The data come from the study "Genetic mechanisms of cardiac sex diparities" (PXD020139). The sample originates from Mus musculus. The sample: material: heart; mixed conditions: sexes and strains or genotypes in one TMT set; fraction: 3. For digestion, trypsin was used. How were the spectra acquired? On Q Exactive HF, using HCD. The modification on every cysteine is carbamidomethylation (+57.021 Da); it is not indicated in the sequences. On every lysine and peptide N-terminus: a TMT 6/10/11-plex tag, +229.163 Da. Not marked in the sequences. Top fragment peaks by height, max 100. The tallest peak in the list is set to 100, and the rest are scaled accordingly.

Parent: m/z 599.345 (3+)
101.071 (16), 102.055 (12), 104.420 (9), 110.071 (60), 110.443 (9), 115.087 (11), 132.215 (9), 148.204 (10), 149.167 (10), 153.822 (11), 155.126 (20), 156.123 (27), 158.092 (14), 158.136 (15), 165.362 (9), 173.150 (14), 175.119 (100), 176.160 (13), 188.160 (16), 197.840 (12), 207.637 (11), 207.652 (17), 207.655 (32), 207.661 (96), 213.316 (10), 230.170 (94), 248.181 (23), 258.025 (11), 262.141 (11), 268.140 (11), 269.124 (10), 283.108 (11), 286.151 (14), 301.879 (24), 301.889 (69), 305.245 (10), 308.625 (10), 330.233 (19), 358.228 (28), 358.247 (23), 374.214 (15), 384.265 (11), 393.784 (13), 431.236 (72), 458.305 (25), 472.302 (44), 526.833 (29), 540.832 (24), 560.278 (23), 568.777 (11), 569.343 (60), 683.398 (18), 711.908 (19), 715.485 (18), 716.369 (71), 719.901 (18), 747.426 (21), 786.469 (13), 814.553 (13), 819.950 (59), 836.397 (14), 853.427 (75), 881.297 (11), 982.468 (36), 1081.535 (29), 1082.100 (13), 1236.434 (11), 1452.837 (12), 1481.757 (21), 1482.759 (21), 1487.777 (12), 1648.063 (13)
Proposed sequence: QKVEHGVEGAQR
Confidence in the match: 0.99
Runners-up: n/a
Formula: C71[13C]8H132N22[15N]2O23 | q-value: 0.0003 | Protein: Junctophilin-2 (Jph2, Q9ET78) | Residues: 358-369 | Observed mass: 1795.013 Da | Order not fixed by the main ion series: none
Peak annotations: 175.119 is y1, 230.170 is cleaved tag, 853.427 is y8, 431.236 is y4, 716.369 is y7, 569.343 is b6²⁺, 110.071 is imm. H, 472.302 is b4²⁺, 982.468 is y9, 1081.535 is y10, 358.228 is b1, 540.832 is b5²⁺, 358.247 is b2²⁺, 560.278 is y5, 747.426 is b10²⁺, 711.908 is b9²⁺, 330.233 is a1, 683.398 is b8²⁺, 715.485 is b2, 719.901 is y11²⁺, 101.071 is imm. Q, 374.214 is y3, 158.092 is y1-NH3, 286.151 is y2-NH3, 836.397 is y8-NH3, 814.553 is b3, 102.055 is imm. E